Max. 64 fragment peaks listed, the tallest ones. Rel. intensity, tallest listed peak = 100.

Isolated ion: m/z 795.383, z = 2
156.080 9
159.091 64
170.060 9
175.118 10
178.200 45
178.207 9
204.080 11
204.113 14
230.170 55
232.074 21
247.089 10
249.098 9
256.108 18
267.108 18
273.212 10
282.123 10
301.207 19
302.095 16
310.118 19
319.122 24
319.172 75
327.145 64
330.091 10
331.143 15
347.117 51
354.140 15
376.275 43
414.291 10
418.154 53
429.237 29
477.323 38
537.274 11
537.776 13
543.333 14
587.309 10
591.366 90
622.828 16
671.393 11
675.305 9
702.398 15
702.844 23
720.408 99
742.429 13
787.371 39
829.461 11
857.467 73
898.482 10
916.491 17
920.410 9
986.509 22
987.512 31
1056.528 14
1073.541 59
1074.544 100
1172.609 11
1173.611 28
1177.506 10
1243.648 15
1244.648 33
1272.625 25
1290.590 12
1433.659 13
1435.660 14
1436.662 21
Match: WC[Carbamidomethyl]AVSEHENTK[TMT6plex] (confidence 99%)
Modified residues: carbamidomethylation on C2 and a TMT 6/10/11-plex tag on K11; Monoisotopic mass: 1588.7507 Da; Intensity explained: 50%; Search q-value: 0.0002; Precursor neutral mass: 1588.751 Da; Order taken from the database: W1-C2
Labelled peaks:
ion	m/z
y4	720.408
y3	591.366
y5	857.467
imm W	159.091
y7	1073.541
tag ion	230.170
b3	418.154
b2	347.117
y1	376.275
y2	477.323
y5++	429.237
a2	319.122
y6	986.509
int C[Carbamidomethyl]A	232.074
int EH	267.108
int C[Carbamidomethyl]AV	331.143
y9	1243.648
y4-H2O	702.398
int SEH	354.140
y7++ isotope	537.776
int C[Carbamidomethyl]A-CO	204.080
y7++	537.274
y8	1172.609
int EH-H2O	249.098

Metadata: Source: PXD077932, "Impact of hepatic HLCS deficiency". Derived from Mus musculus. Conditions of this sample: run type: fraction series; material: liver; genotype: Hlcs floxed; time: 24 h fasted; tmt mix: eGFP-injected control and iCre-injected Hlcs liver knockout; fraction: 9. Peptides were produced with trypsin as the protease. The peptide ions were fragmented by HCD; the mass spectrometer was Orbitrap Fusion Lumos.